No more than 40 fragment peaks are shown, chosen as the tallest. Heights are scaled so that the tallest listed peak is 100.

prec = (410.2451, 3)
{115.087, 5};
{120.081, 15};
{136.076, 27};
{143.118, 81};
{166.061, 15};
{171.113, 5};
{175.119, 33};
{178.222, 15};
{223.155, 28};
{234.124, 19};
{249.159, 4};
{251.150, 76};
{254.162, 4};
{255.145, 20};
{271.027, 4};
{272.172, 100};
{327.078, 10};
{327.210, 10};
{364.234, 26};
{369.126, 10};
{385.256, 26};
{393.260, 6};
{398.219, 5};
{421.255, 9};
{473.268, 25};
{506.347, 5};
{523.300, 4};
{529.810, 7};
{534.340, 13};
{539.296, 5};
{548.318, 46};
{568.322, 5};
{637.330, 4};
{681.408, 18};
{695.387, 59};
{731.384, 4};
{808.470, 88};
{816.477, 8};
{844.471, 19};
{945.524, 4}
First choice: GLLHIFYIPR
Conf.: confident, 99%
Modifications: none
Formula: C61H93N15O12
Mass error: +0.5 ppm
Explained intensity: 87%
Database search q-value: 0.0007
Protein: Lymphocyte antigen 96 (LY96, Q9Y6Y9)
Residues: 59-68
Measured neutral mass: 1227.713 Da
Residues whose order the peaks leave open: G1-L2
Annotated peaks: 272.172 y2 | 808.470 y6 | 143.118 a2 | 251.150 int(LH) | 695.387 y5 | 548.318 y4 | 175.119 y1 | 223.155 int(LH-CO) | 136.076 imm Y | 385.256 y3 | 364.234 int(LLH) | 473.268 y7^2 | 255.145 y2-NH3 | 844.471 b7 | 681.408 b6 | 120.081 imm F | 534.340 b5 | 421.255 b4 | 816.477 a7 | 529.810 y8^2 | 393.260 a4 | 506.347 a5 | 398.219 int(HIF) | 171.113 b2 | 945.524 y7 | 254.162 y2-H2O

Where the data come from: Organism: Homo sapiens. Protein digestion was performed with trypsin. Instrument: Orbitrap Fusion Lumos; fragmentation: HCD.